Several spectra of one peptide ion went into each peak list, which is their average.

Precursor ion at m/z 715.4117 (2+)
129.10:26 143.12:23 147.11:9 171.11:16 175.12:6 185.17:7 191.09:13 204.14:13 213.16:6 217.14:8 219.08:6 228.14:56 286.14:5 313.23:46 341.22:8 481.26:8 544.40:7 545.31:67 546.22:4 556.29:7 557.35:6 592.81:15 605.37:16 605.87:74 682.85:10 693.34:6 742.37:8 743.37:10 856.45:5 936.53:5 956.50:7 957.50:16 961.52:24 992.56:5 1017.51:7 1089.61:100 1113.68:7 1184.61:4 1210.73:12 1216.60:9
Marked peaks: 129.10 (y1-H2O), 143.12 (a2), 147.11 (y1), 171.11 (b2), 228.14 (b3), 313.23 (a4), 341.22 (b4), 544.40 (y4), 545.31 (y9(2+)), 546.22 (int(PGEFD)), 992.56 (y8), 1089.61 (y9)
Candidates:
* VAGIPGEFDKLRK	near certain
Molecular formula: C65H108N18O18
Share of listed intensity explained: 54%
Bonds covered: 6 of 12
Source protein: Erythronate-4-phosphate dehydrogenase (pdxB, P05459)

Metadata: Sample from Escherichia coli. Fragmented by HCD.